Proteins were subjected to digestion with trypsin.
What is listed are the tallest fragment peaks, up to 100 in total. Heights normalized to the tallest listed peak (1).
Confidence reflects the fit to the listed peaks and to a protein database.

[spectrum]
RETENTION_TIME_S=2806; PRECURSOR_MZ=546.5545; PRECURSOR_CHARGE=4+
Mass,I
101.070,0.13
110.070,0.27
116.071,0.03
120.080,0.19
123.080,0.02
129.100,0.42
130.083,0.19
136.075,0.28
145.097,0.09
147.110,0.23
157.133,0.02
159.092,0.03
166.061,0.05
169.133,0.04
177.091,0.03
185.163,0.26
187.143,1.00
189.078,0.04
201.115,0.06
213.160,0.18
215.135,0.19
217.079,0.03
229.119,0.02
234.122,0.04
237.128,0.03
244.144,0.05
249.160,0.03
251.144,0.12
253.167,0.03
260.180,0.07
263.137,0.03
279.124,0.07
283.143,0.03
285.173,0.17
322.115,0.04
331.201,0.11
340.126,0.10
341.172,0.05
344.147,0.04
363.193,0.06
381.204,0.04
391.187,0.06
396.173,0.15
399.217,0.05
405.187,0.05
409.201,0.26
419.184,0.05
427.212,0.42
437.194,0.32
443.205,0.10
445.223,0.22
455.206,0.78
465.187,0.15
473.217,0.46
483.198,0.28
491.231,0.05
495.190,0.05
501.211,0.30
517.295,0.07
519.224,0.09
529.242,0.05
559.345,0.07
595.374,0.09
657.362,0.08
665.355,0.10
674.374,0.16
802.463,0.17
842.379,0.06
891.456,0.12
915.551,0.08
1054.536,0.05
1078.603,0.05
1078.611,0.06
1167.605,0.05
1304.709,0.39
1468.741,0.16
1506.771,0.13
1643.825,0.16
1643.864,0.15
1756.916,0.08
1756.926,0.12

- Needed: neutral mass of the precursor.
  2182.189 Da [(m/z − 1.00728) × 4].

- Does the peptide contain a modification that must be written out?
  None.

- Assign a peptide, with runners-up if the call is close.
  TLVILHSDPEYLKDVEALK
Estimated probability: 0.99

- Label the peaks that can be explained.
  110.070 -> Imm-H, 136.075 -> Imm-Y, 147.110 -> y1, 187.143 -> a2, 215.135 -> b2, 322.115 -> int. HSD-18, 340.126 -> int. HSD, 344.147 -> int. DVE, 559.345 -> y5, 674.374 -> y6, 802.463 -> y7, 915.551 -> y8, 1078.611 -> y9, 1304.709 -> y11, 1506.771 -> y13, 1643.825 -> y14, 1756.916 -> y15